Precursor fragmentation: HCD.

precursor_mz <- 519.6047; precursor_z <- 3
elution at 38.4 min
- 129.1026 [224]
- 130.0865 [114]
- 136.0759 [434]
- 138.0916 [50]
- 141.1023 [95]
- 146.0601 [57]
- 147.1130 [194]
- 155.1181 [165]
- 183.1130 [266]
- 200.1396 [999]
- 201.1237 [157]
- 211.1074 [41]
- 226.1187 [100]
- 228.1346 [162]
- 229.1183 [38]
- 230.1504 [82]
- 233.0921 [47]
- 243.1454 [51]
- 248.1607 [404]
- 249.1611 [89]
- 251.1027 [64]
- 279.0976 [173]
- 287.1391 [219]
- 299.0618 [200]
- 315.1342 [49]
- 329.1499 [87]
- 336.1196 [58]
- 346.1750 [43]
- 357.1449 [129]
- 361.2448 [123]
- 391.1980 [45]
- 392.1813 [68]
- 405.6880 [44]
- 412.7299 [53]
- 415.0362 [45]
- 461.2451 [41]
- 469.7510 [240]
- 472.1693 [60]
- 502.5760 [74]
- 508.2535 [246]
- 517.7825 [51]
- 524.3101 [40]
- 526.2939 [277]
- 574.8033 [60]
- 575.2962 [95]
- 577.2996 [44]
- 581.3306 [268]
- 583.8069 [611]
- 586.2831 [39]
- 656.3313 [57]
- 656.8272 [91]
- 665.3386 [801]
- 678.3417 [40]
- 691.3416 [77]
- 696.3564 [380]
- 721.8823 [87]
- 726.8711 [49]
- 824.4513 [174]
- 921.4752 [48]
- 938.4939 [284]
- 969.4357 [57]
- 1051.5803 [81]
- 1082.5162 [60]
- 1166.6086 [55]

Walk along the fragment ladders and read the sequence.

The neutral mass of the precursor (m/z 519.6047, 3+) is 1555.792 Da.

y-ion ladder, read starting at the C-terminus, from H2O plus a proton (19.018):
y1 147.1130: +128.0952 = K
y2 248.1607: +101.0477 = T
y3 361.2448: +113.0841 = L/I
y4 524.3101: +163.0653 = Y
y5 581.3306: +57.0205 = G
y6 696.3564: +115.0258 = D
y7 824.4513: +128.0949 = K
y8 938.4939: +114.0426 = N
y9 1051.5803: +113.0864 = L/I
y10 1166.6086: +115.0283 = D
The whole peptide (MH+) lies 390.19 above the last y ion, matching an open gap

From a start of one proton (1.007), the b ions read from the N-terminal end:
b2 228.1346: +227.1273 = possibly A + R, or L/I + N, or Q + V
b3 391.1980: +163.0634 = Y

These steps get as far as (227.1273 Da)YDLNKDGYLTK, leaving the gaps open. L = Leu or Ile.

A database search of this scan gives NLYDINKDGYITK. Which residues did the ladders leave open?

Gap 227.1273 -> NL (227.127)
Calculated mass 1555.788 Da; observed 1555.792 Da.

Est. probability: 0.99
Ions assigned: y1 at 147.1130; y2 at 248.1607; y3 at 361.2448; y4 at 524.3101; y5 at 581.3306; y6 at 696.3564; y7 at 824.4513; y7^2 at 412.7299; y8 at 938.4939; y8^2 at 469.7510; y9 at 1051.5803; y9^2 at 526.2939; y10 at 1166.6086; y10^2 at 583.8069; y11^2 at 665.3386; y12^2 at 721.8823; b2 at 228.1346; b3 at 391.1980; y1-H2O at 129.1026; y1-NH3 at 130.0865; y2-H2O at 230.1504; y6-H2O at 678.3417; y8-NH3 at 921.4752; y9-NH3^2 at 517.7825; y10-H2O^2 at 574.8033; y10-NH3^2 at 575.2962; y11-H2O^2 at 656.3313; y11-NH3^2 at 656.8272; b2-NH3 at 211.1074; a2 at 200.1396; internal DI-CO at 201.1237; internal DI at 229.1183; internal NK at 243.1454; internal YD-CO at 251.1027; internal YD at 279.0976; internal DGY at 336.1196; internal LYD at 392.1813; imm(Y) at 136.0759